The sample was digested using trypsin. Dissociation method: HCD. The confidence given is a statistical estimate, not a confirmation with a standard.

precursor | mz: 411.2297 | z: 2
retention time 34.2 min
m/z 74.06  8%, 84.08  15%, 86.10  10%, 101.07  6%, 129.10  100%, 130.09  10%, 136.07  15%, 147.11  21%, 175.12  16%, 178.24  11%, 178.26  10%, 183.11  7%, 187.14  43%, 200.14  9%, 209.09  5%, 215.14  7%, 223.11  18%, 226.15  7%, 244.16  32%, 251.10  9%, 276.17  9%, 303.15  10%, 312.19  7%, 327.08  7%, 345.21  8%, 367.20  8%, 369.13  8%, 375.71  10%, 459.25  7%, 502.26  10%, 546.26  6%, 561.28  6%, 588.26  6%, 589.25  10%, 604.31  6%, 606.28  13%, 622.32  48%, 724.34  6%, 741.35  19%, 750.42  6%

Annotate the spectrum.
147.11 → y1
244.16 → y2
345.21 → y3
459.25 → y4
622.32 → y5
750.42 → y6
375.71 → y6^2
200.14 → b2
129.10 → y1-18
130.09 → y1-17
226.15 → y2-18
604.31 → y5-18
303.15 → y5-17^2
367.20 → y6-17^2
183.11 → b2-17
74.06 → immonium T
84.08 → immonium K-17
136.07 → immonium Y

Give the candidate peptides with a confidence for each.
AKYNTPK
Match confidence: 99%

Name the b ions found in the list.
b2.